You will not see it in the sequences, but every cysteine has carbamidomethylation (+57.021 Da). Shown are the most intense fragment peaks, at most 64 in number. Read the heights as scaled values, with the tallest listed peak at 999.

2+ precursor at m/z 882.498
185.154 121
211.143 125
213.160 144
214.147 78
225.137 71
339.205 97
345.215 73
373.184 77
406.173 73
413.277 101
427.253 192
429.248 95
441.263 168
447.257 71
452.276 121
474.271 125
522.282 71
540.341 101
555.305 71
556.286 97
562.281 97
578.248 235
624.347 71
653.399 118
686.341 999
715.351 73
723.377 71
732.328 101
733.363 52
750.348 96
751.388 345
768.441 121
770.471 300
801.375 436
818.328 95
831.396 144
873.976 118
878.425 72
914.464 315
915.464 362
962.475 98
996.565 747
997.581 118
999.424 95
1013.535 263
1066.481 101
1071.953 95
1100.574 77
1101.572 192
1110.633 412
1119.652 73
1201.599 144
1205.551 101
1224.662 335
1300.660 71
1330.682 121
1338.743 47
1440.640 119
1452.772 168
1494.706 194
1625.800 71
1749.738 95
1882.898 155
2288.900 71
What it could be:
#1 VLVDINNPEPLIQTAK [0.99]
PTMs: none; Monoisotopic mass: 1762.9829 Da; Bonds covered: 6 of 15; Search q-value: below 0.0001; Species: Mus musculus; Neutral mass: 1762.981 Da; Order not shown by the fragments: V1-L2, N6-E9, P10-I12, Q13-K16
Fragment assignments: 1224.66 = y11+, 770.47 = y7+, 427.25 = b4+, 441.26 = y8-H2O++, 1452.77 = y13+, 213.16 = b2+, 540.34 = b5+, 429.25 = y4-H2O+, 447.26 = y4+

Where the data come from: Sample organism: Mus musculus. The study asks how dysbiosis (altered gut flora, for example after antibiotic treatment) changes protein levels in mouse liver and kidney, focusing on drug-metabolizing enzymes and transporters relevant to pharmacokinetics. Liver and kidney membrane fractions (crude and plasma membrane), digested and analysed on a TripleTOF 5600 in information-dependent acquisition mode. Experimental condition: material: liver. Protease: trypsin. Run on TripleTOF 5600.